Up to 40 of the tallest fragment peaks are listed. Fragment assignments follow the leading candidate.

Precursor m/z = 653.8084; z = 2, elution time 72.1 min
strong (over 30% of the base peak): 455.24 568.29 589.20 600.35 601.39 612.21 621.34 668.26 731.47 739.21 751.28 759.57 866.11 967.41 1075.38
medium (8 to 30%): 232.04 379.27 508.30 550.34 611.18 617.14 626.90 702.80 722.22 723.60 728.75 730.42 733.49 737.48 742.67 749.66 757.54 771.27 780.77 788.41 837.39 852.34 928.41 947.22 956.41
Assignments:
m/z 232.04: y2
m/z 379.27: y3
m/z 508.30: y4
m/z 668.26: y5
m/z 739.21: y6
m/z 852.34: y7
m/z 967.41: y8
m/z 589.20: y10(2+)
m/z 455.24: b4
m/z 568.29: b5
m/z 928.41: b8
m/z 1075.38: b9
m/z 722.22: y6-17
m/z 550.34: b5-18
m/z 621.34: b6-18
Best match: [+27.9949]-TPLDLAC[+57.0215]EFGR
Reliability: fairly confident, 90%
Modifications: formylation on the N-terminus and carbamidomethylation on C7
Chemical formula: C56H87N15O19S
Precursor mass error: -0.1 ppm
Intensity explained: 51%
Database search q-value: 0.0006
Precursor neutral mass: 1305.602 Da

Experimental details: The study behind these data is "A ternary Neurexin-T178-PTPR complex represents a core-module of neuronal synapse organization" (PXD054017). Species listed for the study: Mus musculus and Rattus norvegicus. Peptides were produced with trypsin as the protease. MS2 resolution: low (0.5 m/z tolerance).